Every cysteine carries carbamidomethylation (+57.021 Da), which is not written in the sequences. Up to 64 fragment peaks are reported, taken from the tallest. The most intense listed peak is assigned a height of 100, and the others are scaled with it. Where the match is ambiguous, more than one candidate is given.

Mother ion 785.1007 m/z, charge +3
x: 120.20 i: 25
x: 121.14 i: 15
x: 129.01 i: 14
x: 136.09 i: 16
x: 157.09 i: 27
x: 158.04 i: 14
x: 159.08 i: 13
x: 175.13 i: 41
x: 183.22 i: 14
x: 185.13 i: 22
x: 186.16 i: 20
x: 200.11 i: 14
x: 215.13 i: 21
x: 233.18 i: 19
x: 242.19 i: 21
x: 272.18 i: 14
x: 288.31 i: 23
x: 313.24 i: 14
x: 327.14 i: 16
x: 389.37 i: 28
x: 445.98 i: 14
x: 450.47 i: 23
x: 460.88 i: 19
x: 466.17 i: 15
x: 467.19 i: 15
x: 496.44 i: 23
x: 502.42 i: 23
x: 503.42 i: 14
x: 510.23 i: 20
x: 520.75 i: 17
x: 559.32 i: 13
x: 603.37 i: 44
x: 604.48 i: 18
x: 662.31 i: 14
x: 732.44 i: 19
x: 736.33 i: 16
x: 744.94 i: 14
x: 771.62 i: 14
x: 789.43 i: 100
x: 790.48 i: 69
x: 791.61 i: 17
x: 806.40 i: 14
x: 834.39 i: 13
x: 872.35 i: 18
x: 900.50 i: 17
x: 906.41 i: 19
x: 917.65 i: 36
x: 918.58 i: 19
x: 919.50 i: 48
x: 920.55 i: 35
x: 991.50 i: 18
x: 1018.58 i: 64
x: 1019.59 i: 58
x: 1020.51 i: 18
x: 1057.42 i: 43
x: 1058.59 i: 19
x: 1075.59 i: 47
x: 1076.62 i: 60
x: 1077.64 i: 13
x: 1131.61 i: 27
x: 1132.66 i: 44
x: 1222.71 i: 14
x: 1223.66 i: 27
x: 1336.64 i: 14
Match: LAGLVAHQEVLFGTQGETLTIR
Confidence: 99%
PTMs: none
Molecular formula: C105H173N29O32
Monoisotopic mass: 2352.2801 Da
Mass error: +0.1 ppm
Share of listed intensity explained: 43%
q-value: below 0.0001
Source protein: 4-hydroxy-tetrahydrodipicolinate reductase (dapB, A0QVR3)
Position in protein: 187-208
Explained peaks:
  120.20 F immonium
  157.09 y1-H2O or a2
  175.13 y1
  185.13 b2
  242.19 b3
  288.31 y2
  389.37 y3
  502.42 y4
  603.37 y5
  604.48 y5 iso1
  662.31 b7
  732.44 y6
  789.43 y7
  900.50 y8-NH3
  917.65 y8 or b18-H2O++
  919.50 b9
  920.55 b9 iso1
  1018.58 y9 or b10
  1075.59 y10
  1131.61 b11
  1222.71 y11

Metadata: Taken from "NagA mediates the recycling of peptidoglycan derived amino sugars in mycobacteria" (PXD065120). This one is from Mycolicibacterium smegmatis. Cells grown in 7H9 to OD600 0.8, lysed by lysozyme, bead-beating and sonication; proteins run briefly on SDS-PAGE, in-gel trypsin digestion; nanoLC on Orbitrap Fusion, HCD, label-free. The sample: material: whole cells; medium: Middlebrook 7H9; time: mid-exponential phase (OD600 0.8); genotype: nagA deletion mutant. Digestion enzyme: trypsin. Spectra from Orbitrap Fusion. MS2 resolution: low (0.5 m/z tolerance).